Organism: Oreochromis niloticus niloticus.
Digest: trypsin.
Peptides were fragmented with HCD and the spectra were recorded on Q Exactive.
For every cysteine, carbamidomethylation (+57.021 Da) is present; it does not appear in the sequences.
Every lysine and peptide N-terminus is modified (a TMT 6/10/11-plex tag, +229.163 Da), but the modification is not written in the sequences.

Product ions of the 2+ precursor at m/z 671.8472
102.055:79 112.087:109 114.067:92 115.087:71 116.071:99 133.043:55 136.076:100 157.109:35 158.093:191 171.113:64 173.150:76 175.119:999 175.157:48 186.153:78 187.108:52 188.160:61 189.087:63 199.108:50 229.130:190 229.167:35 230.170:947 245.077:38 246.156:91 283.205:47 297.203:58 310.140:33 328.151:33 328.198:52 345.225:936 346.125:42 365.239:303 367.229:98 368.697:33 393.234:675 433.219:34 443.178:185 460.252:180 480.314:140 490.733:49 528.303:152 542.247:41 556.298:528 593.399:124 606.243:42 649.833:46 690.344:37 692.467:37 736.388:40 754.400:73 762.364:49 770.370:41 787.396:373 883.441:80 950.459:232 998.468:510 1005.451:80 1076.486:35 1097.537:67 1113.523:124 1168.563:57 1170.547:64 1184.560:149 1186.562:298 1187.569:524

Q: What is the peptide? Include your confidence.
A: YYPTEDVAR
Confidence: 99%

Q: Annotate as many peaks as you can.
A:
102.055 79 E immonium
112.087 109 R-NH3 immonium
114.067 92 ?
115.087 71 ?
116.071 99 ?
133.043 55 ?
136.076 100 Y immonium
157.109 35 y1-H2O
158.093 191 y1-NH3
171.113 64 internal VA
173.150 76 ?
175.119 999 y1
175.157 48 ?
186.153 78 ?
187.108 52 ?
188.160 61 ?
189.087 63 ?
199.108 50 internal PT
229.130 190 y2-NH3
229.167 35 ?
230.170 947 intact tag
245.077 38 internal ED
246.156 91 y2
283.205 47 ?
297.203 58 ?
310.140 33 internal PTE-H2O
328.151 33 internal PTE
328.198 52 y3-NH3
345.225 936 y3
346.125 42 internal TED
365.239 303 a1
367.229 98 ?
368.697 33 ?
393.234 675 b1
433.219 34 ?
443.178 185 internal PTED
460.252 180 y4
480.314 140 ?
490.733 49 ?
528.303 152 a2
542.247 41 internal PTEDV
556.298 528 b2
593.399 124 ?
606.243 42 ?
649.833 46 ?
690.344 37 y6
692.467 37 ?
736.388 40 b4-H2O
754.400 73 b4
762.364 49 ?
770.370 41 y7-NH3
787.396 373 y7
883.441 80 b5
950.459 232 y8
998.468 510 b6
1005.451 80 ?
1076.486 35 ?
1097.537 67 b7
1113.523 124 ?
1168.563 57 ?
1170.547 64 ?
1184.560 149 ?
1186.562 298 ?
1187.569 524 ?

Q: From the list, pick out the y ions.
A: y1, y2, y3, y4, y6, y7 and y8.